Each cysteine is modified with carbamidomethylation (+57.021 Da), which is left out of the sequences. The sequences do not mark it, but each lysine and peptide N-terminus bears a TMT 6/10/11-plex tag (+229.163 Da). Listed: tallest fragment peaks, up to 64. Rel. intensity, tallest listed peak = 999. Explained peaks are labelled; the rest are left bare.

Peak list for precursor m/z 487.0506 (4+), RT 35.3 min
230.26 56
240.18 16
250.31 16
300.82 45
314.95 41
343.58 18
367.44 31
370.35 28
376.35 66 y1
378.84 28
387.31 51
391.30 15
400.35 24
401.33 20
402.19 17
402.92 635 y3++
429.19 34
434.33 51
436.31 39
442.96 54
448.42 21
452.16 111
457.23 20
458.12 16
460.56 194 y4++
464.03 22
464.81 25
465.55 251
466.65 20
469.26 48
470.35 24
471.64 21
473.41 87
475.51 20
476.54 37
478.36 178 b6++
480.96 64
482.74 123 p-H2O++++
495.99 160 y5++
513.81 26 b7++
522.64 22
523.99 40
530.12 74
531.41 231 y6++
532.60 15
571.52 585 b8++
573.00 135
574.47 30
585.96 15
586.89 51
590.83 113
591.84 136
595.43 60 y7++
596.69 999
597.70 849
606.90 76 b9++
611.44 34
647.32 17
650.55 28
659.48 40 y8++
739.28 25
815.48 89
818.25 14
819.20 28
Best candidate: LREQQAADAKK, high
Molecular formula: C76[13C]12H152N21[15N]3O24; Matched intensity: 37%; Bond coverage: 8 of 10; Neutral mass: 1944.173 Da

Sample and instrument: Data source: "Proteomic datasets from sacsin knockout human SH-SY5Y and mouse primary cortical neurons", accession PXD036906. Source organism: Mus musculus. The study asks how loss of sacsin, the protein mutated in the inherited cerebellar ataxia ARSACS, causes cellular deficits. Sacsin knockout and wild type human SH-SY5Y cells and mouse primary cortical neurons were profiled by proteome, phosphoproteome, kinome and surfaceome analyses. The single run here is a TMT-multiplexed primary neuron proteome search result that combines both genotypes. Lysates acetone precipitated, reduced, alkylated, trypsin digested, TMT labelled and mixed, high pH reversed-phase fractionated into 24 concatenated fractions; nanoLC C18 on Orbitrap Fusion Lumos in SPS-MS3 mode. Proteins were cut into peptides with trypsin. Peptides were fragmented with CID. The fragment scans are low resolution (about ±0.5 m/z).